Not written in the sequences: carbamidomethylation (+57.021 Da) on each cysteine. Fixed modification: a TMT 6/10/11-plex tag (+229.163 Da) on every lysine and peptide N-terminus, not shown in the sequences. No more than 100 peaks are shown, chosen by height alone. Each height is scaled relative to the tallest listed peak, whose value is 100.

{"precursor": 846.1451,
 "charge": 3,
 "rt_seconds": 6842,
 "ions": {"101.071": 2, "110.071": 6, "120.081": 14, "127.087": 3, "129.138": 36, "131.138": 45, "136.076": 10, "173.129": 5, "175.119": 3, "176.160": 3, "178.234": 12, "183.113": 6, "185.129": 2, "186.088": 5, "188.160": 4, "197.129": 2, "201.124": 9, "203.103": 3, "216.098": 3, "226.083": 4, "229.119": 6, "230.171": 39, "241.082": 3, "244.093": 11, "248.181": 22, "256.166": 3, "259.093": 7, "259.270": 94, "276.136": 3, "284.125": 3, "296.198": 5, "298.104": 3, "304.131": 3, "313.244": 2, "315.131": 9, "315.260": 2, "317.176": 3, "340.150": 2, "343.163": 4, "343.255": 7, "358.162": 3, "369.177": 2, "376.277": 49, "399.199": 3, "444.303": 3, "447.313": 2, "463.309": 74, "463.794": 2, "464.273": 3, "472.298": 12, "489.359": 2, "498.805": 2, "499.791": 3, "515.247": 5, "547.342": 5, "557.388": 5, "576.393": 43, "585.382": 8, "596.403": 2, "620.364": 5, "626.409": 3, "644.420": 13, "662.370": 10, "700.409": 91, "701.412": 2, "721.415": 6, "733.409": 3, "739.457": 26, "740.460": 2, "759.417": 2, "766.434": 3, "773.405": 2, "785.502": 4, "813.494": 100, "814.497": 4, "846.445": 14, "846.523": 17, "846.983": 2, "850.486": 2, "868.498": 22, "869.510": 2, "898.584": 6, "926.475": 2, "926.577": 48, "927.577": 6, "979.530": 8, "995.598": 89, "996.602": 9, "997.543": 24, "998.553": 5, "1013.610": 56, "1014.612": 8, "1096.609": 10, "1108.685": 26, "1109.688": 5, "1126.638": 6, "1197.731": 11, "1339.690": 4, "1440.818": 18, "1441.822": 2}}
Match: IEIDLISIANEVEEYISK
Certainty: secure
Modified residues: only the fixed ones
Theoretical neutral mass: 2535.4089 Da
Precursor error: +1.8 ppm
Explained intensity: 76%
Bond coverage: 15 of 17
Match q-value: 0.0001
Taxon: Bacillus subtilis
Measured neutral mass: 2535.413 Da
Order taken from the database: I8-A9, N10-E11
Labelled peaks: 129.138: reporter ion, 131.138: reporter ion, 136.076: imm Y, 173.129: int(IS-CO), 183.113: int(IS-H2O), 185.129: int(IA), 186.088: int(AN), 201.124: int(IS), 216.098: int(NE-CO), 226.083: int(NE-H2O), 229.119: int(ID), 230.171: whole tag, 241.082: int(EE-H2O), 244.093: int(NE), 259.093: int(EE), 315.131: int(ANE), 315.260: a1+, 340.150: int(EID-H2O), 343.163: int(NEV), 343.255: b1+, 358.162: int(EID), 376.277: y1+, 444.303: a2+, 463.309: y2+, 472.298: b2+, 557.388: a3+, 576.393: y3+, 585.382: b3+, 700.409: b4+, 701.412: b4+ iso1, 739.457: y4+, 740.460: y4+ iso1, 785.502: a5+, 813.494: b5+, 814.497: b5+ iso1, 850.486: y5-H2O+, 868.498: y5+, 898.584: a6+, 926.577: b6+, 927.577: b6+ iso1, 979.530: y6-H2O+, 995.598: b7-H2O+, 996.602: b7-H2O+ iso1, 997.543: y6+, 998.553: y6+ iso1, 1013.610: b7+, 1014.612: b7+ iso1, 1096.609: y7+, 1108.685: b8-H2O+, 1109.688: b8-H2O+ iso1, 1197.731: b9+, 1339.690: y9+, 1440.818: b11+, 1441.822: b11+ iso1

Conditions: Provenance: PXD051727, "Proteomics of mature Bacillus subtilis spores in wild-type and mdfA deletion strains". Species: Bacillus subtilis PY79. Experimental condition: strain: PY79; material: mature spores; extract: high pH reversed-phase peptide fraction; fraction: 5. Protease: trypsin. Source instrument: Orbitrap Fusion.